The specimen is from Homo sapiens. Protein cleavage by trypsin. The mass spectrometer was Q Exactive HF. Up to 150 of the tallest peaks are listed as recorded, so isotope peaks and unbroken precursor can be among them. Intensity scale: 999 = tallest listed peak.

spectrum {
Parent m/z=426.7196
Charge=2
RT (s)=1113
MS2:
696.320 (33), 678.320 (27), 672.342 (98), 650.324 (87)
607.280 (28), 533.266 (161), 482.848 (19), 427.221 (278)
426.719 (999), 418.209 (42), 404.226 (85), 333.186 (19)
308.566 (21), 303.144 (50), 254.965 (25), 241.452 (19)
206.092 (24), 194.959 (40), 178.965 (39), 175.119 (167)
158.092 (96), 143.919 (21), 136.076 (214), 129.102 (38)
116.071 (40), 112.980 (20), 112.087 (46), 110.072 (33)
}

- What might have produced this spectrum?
  YREASAR, high, 99%

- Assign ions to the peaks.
  112.087 [imm. R-NH3], 136.076 [imm. Y], 158.092 [y_1-NH3+], 175.119 [y_1+], 303.144 [b_2-NH3+], 333.186 [y_3+], 404.226 [y_4+], 418.209 [precursor-NH3++], 426.719 [precursor++], 427.221 [precursor++ iso1], 533.266 [y_5+], 607.280 [b_5+], 650.324 [a_6+], 672.342 [y_6-NH3+], 678.320 [b_6+]